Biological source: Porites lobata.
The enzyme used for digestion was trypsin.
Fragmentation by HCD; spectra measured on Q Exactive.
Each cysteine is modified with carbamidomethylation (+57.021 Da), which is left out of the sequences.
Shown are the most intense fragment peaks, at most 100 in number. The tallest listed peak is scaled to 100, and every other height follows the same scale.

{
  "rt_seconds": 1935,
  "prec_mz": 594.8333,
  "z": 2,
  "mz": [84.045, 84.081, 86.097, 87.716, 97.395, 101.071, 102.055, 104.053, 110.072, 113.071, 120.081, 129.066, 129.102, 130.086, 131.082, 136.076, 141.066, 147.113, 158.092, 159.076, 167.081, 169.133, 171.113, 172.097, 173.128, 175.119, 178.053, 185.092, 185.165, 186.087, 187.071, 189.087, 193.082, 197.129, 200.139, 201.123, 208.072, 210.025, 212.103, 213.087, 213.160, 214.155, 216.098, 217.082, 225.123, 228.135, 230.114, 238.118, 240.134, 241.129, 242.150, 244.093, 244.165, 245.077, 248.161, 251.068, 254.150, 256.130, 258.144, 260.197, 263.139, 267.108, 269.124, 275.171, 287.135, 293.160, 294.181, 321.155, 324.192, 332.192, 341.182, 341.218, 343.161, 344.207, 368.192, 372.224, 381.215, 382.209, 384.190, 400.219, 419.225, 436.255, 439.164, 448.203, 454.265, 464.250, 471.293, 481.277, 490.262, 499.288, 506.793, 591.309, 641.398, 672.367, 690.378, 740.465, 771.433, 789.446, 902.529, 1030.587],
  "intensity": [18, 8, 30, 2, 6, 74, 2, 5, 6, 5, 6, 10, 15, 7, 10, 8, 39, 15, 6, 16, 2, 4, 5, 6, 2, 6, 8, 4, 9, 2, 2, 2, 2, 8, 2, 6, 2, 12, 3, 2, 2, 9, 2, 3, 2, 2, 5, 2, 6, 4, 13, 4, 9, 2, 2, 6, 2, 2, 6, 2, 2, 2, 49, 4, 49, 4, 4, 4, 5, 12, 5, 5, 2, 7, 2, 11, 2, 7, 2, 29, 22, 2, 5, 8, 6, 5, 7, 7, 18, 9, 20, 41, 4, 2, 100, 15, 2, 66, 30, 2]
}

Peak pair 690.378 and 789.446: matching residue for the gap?
The gap is 99.068, which matches valine (V), residue mass 99.068.

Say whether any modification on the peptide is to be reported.
The answer is no.

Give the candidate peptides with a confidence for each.
GTQLVVTASGQK
Estimated confidence: high, 99%

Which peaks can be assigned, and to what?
{"y7": 690.378, "immonium Q": 101.071, "y8": 789.446, "b3-H2O": 269.124, "b3": 287.135, "y6": 591.309, "b2-H2O": 141.066, "immonium L/I": 86.097, "y9": 902.529, "b4": 400.219, "y4": 419.225, "y10-H2O²⁺": 506.793, "y5": 490.262, "immonium Q-NH3": 84.045, "b2": 159.076, "y1": 147.113, "y1-H2O": 129.102, "int(QL)": 242.150, "y3": 332.192, "a4": 372.224, "a2": 131.082, "int(QL-CO)": 214.155, "int(LV-CO)": 185.165, "b5": 499.288, "immonium K-NH3": 84.081, "y1-NH3": 130.086, "b4-H2O": 382.209, "b5-H2O": 481.277, "a5": 471.293, "y2-NH3": 258.144, "int(VT)": 201.123, "int(GQ-CO)": 158.092, "int(TQ)": 230.114, "int(QLV)": 341.218, "y2": 275.171, "int(TQ-H2O)": 212.103, "int(LV)": 213.160, "int(GQ)": 186.087, "y10": 1030.587, "int(VT-CO)": 173.128, "int(ASG)": 216.098, "y8-H2O": 771.433, "y7-H2O": 672.367}

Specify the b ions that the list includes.
b2, b3, b4 and b5.

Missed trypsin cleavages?
Missed cleavages: none.

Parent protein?
Uncharacterized protein (PLOB_00049239, A0ABN8PWP5), residues 27 to 38; the same sequence is also encoded elsewhere (other genes: 1).

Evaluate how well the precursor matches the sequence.
Error in ppm: +0.9 (calculated m/z 594.8328).